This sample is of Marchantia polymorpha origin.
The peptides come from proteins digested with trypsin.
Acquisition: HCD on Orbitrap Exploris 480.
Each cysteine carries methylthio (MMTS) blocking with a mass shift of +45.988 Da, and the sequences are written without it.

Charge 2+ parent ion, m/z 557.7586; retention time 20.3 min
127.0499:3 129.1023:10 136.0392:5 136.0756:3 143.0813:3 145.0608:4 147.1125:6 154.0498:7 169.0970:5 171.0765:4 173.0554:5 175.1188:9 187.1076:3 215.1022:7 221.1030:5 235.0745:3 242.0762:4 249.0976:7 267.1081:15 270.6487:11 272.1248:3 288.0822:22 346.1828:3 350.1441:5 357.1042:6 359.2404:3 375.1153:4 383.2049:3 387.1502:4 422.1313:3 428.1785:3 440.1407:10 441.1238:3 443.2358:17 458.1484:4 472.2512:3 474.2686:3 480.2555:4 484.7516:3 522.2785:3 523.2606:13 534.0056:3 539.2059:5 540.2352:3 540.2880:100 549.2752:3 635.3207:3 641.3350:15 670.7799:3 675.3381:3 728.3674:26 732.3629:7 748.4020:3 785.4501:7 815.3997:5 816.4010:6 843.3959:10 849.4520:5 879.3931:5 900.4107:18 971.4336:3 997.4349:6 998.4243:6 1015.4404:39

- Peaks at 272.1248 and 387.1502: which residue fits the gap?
  With a residue mass of 115.0269, aspartate (D) matches the gap of 115.0254.

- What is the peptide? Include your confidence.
  VN[Deamidated]GDSTPPGNR 0.99

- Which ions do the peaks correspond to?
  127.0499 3 none
129.1023 10 none
136.0392 5 none
136.0756 3 none
143.0813 3 none
145.0608 4 internal N[Deamidated]G-CO
147.1125 6 none
154.0498 7 none
169.0970 5 none
171.0765 4 none
173.0554 5 internal N[Deamidated]G
175.1188 9 y1+
187.1076 3 a2+
215.1022 7 b2+
221.1030 5 none
235.0745 3 none
242.0762 4 none
249.0976 7 none
267.1081 15 none
270.6487 11 y5++
272.1248 3 b3+
288.0822 22 internal N[Deamidated]GD
346.1828 3 y3+
350.1441 5 none
357.1042 6 none
359.2404 3 none
375.1153 4 internal N[Deamidated]GDS
383.2049 3 none
387.1502 4 b4+
422.1313 3 none
428.1785 3 none
440.1407 10 none
441.1238 3 none
443.2358 17 y4+
458.1484 4 none
472.2512 3 none
474.2686 3 none
480.2555 4 none
484.7516 3 none
522.2785 3 none
523.2606 13 y5-NH3+
534.0056 3 none
539.2059 5 none
540.2352 3 none
540.2880 100 y5+
549.2752 3 none
635.3207 3 none
641.3350 15 y6+
670.7799 3 none
675.3381 3 none
728.3674 26 y7+
732.3629 7 none
748.4020 3 none
785.4501 7 none
815.3997 5 none
816.4010 6 none
843.3959 10 y8+
849.4520 5 none
879.3931 5 none
900.4107 18 y9+
971.4336 3 none
997.4349 6 y10-H2O+
998.4243 6 y10-NH3+
1015.4404 39 y10+

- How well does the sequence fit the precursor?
  m/z calculated: 557.7598. Resulting error: -2.2 ppm.